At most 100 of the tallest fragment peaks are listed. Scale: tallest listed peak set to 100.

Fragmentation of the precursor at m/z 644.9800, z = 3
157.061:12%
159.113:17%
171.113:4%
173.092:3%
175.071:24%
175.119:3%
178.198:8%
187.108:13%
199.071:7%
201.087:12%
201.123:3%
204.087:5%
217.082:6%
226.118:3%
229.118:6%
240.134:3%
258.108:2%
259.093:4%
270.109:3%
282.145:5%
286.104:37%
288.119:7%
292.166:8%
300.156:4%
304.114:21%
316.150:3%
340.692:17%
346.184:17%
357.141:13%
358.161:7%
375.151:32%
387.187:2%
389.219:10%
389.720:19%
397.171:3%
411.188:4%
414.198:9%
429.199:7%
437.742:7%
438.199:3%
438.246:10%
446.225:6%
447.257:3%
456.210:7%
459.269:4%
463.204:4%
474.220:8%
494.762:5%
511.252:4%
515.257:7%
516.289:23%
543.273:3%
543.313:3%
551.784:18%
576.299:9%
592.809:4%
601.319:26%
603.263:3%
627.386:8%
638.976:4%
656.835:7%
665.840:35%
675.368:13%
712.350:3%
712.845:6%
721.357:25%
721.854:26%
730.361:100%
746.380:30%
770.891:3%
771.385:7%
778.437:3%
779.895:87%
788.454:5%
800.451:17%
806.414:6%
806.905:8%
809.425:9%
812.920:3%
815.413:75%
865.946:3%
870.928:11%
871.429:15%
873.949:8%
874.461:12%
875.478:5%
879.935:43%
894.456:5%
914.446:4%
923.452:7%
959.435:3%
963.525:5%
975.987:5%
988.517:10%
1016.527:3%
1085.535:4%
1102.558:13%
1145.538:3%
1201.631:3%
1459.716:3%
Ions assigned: 175.119 = y_1; 346.184 = y_3; 459.269 = y_4; 516.289 = y_5; 746.380 = y_7; 437.742 = y_8^2; 988.517 = y_9; 494.762 = y_9^2; 1102.558 = y_10; 551.784 = y_10^2; 1201.631 = y_11; 601.319 = y_11^2; 665.840 = y_12^2; 1459.716 = y_13; 730.361 = y_13^2; 779.895 = y_14^2; 815.413 = y_15^2; 879.935 = y_16^2; 923.452 = y_17^2; 175.071 = b_2; 304.114 = b_3; 375.151 = b_4; 474.220 = b_5; 603.263 = b_6; 1085.535 = y_10-17; 543.273 = y_10-17^2; 592.809 = y_11-17^2; 656.835 = y_12-18^2; 721.357 = y_13-18^2; 721.854 = y_13-17^2; 770.891 = y_14-18^2; 771.385 = y_14-17^2; 806.414 = y_15-18^2; 806.905 = y_15-17^2; 870.928 = y_16-18^2; 871.429 = y_16-17^2; 914.446 = y_17-18^2; 157.061 = b_2-18; 286.104 = b_3-18; 357.141 = b_4-18; 456.210 = b_5-18; 446.225 = a_5; 638.976 = precursor-18^3; 171.113 = internal AV; 173.092 = internal EA-28; 199.071 = internal SE-18; 201.087 = internal EA; 201.123 = internal VE-28; 217.082 = internal SE; 229.118 = internal VE; 259.093 = internal EE; 270.109 = internal SEA-18; 282.145 = internal EAV-18; 288.119 = internal SEA; 300.156 = internal EAV; 358.161 = internal VEE; 387.187 = internal SEAV; 429.199 = internal EAVE
What it could be:
#1 SSEAVEEVNNKTEGIGNR (99%)
PTMs: none
Calculated mass: 1931.9185 Da
Precursor mass error: -0.2 ppm
Bond coverage: 15 of 17
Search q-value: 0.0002
Stretches of unproven order: T12-E13, G16-N17
Probably mixed in: SVETAQKTDNALVEKSVN/3 at m/z 645.00, with 187.108 = b_2; 316.150 = b_3; 447.257 = y_4; 576.299 = y_5; 675.368 = y_6; 788.454 = y_7; 1145.538 = b_11

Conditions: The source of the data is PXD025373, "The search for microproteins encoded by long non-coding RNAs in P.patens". The sample analysed here came from Physcomitrium patens. A protease was not used on the sample before the peptides were measured. Fragmentation by HCD; spectra measured on Q Exactive HF.